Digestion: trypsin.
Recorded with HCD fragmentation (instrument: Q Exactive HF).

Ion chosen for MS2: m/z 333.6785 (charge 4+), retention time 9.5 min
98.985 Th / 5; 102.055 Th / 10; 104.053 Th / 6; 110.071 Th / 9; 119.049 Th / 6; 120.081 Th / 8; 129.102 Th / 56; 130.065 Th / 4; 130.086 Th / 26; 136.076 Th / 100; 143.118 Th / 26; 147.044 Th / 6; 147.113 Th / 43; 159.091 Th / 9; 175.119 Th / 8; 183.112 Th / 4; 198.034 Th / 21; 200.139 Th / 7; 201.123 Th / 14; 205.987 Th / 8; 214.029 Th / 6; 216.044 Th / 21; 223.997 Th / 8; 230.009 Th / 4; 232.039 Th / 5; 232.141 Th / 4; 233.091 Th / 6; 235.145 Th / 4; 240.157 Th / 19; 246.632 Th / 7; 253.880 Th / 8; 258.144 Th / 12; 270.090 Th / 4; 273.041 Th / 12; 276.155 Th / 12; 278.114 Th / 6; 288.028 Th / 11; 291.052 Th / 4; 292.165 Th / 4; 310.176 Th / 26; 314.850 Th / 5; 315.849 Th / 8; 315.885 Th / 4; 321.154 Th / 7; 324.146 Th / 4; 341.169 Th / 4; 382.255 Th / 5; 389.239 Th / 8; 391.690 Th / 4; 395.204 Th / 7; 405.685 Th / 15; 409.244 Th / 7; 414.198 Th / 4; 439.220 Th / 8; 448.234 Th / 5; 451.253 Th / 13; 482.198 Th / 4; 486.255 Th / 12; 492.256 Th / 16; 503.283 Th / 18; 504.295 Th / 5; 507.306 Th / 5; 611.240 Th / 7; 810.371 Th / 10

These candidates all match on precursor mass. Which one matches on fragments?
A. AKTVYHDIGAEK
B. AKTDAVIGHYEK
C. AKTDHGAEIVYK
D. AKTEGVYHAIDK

Choice C, AKTDHGAEIVYK. Counting the matched b and y ions gives 3 for A, 4 for B, 6 for C and 3 for D.

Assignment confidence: firm, 99%
Matched peaks:
102.055  immonium E
110.071  immonium H
129.102  y1-H2O
130.086  y1-NH3
136.076  immonium Y
147.113  y1
183.112  b2-NH3
200.139  b2
292.165  y2-H2O
310.176  y2
341.169  b7 2+
409.244  y3
810.371  b8